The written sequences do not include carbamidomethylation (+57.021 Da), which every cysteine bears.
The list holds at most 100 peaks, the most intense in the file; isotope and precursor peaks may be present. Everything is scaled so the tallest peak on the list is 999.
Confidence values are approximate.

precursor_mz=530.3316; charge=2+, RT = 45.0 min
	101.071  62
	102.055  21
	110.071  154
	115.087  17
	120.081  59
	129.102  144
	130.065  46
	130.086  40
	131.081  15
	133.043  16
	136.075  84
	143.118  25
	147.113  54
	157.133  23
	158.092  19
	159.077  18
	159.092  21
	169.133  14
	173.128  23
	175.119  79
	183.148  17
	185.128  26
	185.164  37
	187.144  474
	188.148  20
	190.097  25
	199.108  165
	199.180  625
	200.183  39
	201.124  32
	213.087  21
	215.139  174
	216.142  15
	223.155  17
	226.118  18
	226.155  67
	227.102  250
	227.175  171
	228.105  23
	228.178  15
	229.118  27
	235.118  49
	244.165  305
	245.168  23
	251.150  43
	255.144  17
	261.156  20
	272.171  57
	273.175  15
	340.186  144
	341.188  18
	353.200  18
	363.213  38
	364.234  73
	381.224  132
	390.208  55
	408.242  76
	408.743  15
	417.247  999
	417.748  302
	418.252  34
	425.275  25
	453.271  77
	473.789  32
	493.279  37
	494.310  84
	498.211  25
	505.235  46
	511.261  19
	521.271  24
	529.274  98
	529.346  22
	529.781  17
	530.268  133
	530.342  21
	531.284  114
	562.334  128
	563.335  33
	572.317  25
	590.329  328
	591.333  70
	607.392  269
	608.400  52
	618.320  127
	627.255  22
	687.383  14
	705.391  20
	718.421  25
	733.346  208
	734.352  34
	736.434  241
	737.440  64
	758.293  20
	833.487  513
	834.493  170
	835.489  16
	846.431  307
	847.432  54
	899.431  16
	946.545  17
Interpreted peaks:
- y(1), 147.113
- y(2), 244.165
- y(3), 381.224
- y(4), 494.310
- y(5), 607.392
- y(6), 736.434
- y(7), 833.487
- y(7)^2+, 417.247
- y(8)^2+, 473.789
- b(2), 227.175
- b(4), 453.271
- y(1)-18, 129.102
- y(1)-17, 130.086
- y(2)-18, 226.155
- y(3)-18, 363.213
- y(6)-18, 718.421
- y(7)-18^2+, 408.242
- a(2), 199.180
- a(4), 425.275
- int(PE-28), 199.108
- int(IH-28), 223.155
- int(PE), 227.102
- int(HP), 235.118
- int(IH), 251.150
- int(LPE), 340.186
- int(IIH), 364.234
- int(EIIH), 493.279
- int(PEIIH), 590.329
- int(PEIIHP), 687.383
- Imm-E, 102.055
- Imm-H, 110.071
- a(2) iso1, 200.183
- int(PE) iso1, 228.105
- b(2) iso1, 228.178
- y(2) iso1, 245.168
- int(LPE) iso1, 341.188
- y(7)-18^2+ iso1, 408.743
- y(7)^2+ iso1, 417.748
- y(7)^2+ iso2, 418.252
- int(PEIIH) iso1, 591.333
- y(5) iso1, 608.400
- y(6) iso1, 737.440
- y(7) iso1, 834.493
- y(7) iso2, 835.489
Call: ILPEIIHPK
Certainty: 99%
Alternative assignments: -
Mods: none
Elemental formula: C51H86N12O12
Precursor mass error: -0.2 ppm
Share of listed intensity explained: 66%
Taxon: Homo sapiens
Measured neutral mass: 1058.649 Da

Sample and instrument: The analysed material came from Homo sapiens. Experimental condition: material: ejaculated spermatozoa. The sample was digested using trypsin. Dissociation method: HCD.